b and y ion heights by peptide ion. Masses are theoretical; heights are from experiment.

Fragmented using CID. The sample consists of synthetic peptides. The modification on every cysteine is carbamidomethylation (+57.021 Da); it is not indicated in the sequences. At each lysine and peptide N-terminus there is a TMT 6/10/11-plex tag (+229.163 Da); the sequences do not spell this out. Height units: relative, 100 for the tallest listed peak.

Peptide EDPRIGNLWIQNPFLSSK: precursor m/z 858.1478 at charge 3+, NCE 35
(359.213, 3) <b1>
(376.276, 3) <y1>
(463.308, 2) <y2>
(474.240, 44) <b2>
(550.340, 3) <y3>
(663.424, 2) <y4>
(712.398, 1) <b10 2+>
(776.428, 3) <b11 2+>
(810.492, 2) <y5>
(833.449, 7) <b12 2+>
(838.472, 2) <y12 2+>
(840.478, 3) <b5>
(907.545, 5) <y6>
(955.510, 2) <b14 2+>
(1011.542, 2) <b7>
(1021.588, 2) <y7>
(1050.102, 100) <y16 2+>

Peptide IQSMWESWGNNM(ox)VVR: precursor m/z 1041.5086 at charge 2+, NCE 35
(343.254, 24) <b1>
(373.256, 3) <y3>
(471.313, 29) <b2>
(520.291, 2) <y4>
(558.345, 25) <b3>
(634.334, 5) <y5>
(689.385, 41) <b4>
(748.377, 5) <y6>
(762.840, 3) <y12 2+>
(805.398, 20) <y7>
(806.356, 7) <y13 2+>
(870.385, 2) <y14 2+>
(875.465, 36) <b5>
(991.478, 34) <y8>
(1004.507, 100) <b6>
(1078.510, 46) <y9>
(1091.539, 34) <b7>
(1207.552, 20) <y10>
(1277.619, 17) <b8>
(1334.640, 10) <b9>
(1393.632, 20) <y11>
(1448.683, 10) <b10>
(1524.672, 10) <y12>
(1562.726, 8) <b11>
(1611.704, 19) <y13>
(1709.761, 3) <b12>
(1739.763, 15) <y14>
(1808.830, 3) <b13>
(1907.898, 8) <b14>

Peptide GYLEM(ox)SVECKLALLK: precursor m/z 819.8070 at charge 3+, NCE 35
(287.192, 8) <b1>
(301.726, 1) <y3 2+>
(376.276, 49) <y1>
(450.255, 19) <b2>
(489.360, 46) <y2>
(563.339, 20) <b3>
(572.415, 13) <y6 2+>
(602.444, 43) <y3>
(652.430, 100) <y7 2+>
(673.481, 63) <y4>
(692.382, 42) <b4>
(716.952, 36) <y8 2+>
(766.486, 30) <y9 2+>
(786.565, 31) <y5>
(810.002, 19) <y10 2+>
(836.428, 24) <b10 2+>
(839.417, 6) <b5>
(883.520, 25) <y11 2+>
(892.970, 52) <b11 2+>
(926.449, 6) <b6>
(928.489, 63) <b12 2+>
(948.041, 16) <y12 2+>
(985.031, 57) <b13 2+>
(1004.583, 15) <y13 2+>
(1025.517, 8) <b7>
(1041.573, 46) <b14 2+>
(1086.115, 8) <y14 2+>
(1143.823, 7) <y6>
(1154.560, 17) <b8>
(1303.854, 3) <y7>
(1314.591, 2) <b9>
(1432.896, 3) <y8>

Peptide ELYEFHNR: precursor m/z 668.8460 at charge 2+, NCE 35
(289.162, 4) <y2>
(359.213, 35) <b1>
(426.221, 8) <y3>
(472.297, 26) <b2>
(524.769, 20) <b6 2+>
(573.289, 86) <y4>
(581.790, 23) <b7 2+>
(635.360, 26) <b3>
(702.332, 16) <y5>
(764.403, 100) <b4>
(865.395, 34) <y6>
(911.471, 48) <b5>
(978.479, 45) <y7>
(1048.530, 16) <b6>
(1162.573, 20) <b7>